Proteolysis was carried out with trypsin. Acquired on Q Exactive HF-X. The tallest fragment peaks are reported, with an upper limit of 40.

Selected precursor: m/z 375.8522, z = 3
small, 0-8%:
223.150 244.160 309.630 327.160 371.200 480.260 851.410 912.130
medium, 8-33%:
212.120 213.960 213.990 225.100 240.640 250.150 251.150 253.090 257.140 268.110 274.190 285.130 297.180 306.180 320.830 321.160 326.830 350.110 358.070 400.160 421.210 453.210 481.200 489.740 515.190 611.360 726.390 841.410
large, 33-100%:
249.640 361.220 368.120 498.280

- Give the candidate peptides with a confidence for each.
  FHDDIHSVR - 0.99

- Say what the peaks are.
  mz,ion
240.640,y4-H2O²⁺
249.640,y4²⁺
251.150,internal IH
253.090,internal HD
257.140,a2
274.190,y2
285.130,b2
297.180,y5-H2O²⁺
306.180,y5²⁺
326.830,y8³⁺
361.220,y3
368.120,internal HDD
400.160,b3
421.210,y7²⁺
453.210,internal DIHS
480.260,y4-H2O
481.200,internal HDDI
489.740,y8²⁺
498.280,y4
515.190,b4
611.360,y5
726.390,y6
841.410,y7